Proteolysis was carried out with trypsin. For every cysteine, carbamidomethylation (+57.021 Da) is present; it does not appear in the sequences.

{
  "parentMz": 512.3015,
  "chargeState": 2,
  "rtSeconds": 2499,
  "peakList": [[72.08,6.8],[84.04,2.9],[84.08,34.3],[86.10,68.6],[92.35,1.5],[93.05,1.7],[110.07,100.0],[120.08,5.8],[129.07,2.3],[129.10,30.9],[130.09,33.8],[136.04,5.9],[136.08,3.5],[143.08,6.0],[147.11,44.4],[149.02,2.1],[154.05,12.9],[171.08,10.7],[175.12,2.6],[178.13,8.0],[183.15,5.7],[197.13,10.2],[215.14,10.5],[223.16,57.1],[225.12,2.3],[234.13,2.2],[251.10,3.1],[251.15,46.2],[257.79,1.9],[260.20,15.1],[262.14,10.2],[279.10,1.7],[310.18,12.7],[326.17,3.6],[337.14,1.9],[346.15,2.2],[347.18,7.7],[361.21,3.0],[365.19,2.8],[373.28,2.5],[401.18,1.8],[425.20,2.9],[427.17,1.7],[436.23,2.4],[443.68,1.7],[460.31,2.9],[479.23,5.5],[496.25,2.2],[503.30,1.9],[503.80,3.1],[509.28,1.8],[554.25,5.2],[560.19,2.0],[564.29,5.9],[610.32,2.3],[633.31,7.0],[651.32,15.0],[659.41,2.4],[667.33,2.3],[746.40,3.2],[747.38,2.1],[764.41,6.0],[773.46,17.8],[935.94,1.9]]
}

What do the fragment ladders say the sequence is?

The 2+ precursor at m/z 512.3015 corresponds to a neutral mass of 1022.588 Da.

y series (read from the C-terminus; start 19.018, water plus a proton):
y1 147.11: +128.09 = K
y2 260.20: +113.09 = L/I
y3 373.28: +113.08 = L/I
y4 460.31: +87.03 = S
y6 659.41: +199.10 = a gap that could be A + Q
y7 773.46: +114.05 = N
Subtracting the last y ion from MH+: 250.14 = a gap that could be H + L/I

Reading the b ions from the N-terminus, with a proton (1.007) as the start:
b2 251.15: +250.14 = a gap that could be H + L/I
b3 365.19: +114.04 = N
b4 436.23: +71.04 = A
b5 564.29: +128.06 = Q
b6 651.32: +87.03 = S
b7 764.41: +113.09 = L/I
From the final b ion to the full peptide (MH+, water subtracted): 241.18 = a gap that could be K + L/I

From these steps alone: [gap 250.14]NAQSLLK. L stands for leucine or isoleucine, which have the same mass.

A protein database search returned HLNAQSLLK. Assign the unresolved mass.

250.14 = HL (calculated 250.143)
Its calculated mass is 1022.587 Da, and the precursor gives 1022.588.

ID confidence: 0.99
Marked peaks:
  84.04 immonium Q-NH3
  84.08 immonium K-NH3
  86.10 immonium L/I
  110.07 immonium H
  129.10 y1-H2O
  130.09 y1-NH3
  147.11 y1
  223.16 a2
  251.15 b2
  260.20 y2
  326.17 b6++
  347.18 b3-H2O
  365.19 b3
  373.28 y3
  401.18 internal NAQS
  436.23 b4
  460.31 y4
  503.30 p-H2O++
  503.80 p-NH3++
  564.29 b5
  633.31 b6-H2O
  651.32 b6
  659.41 y6
  746.40 b7-H2O
  747.38 b7-NH3
  764.41 b7
  773.46 y7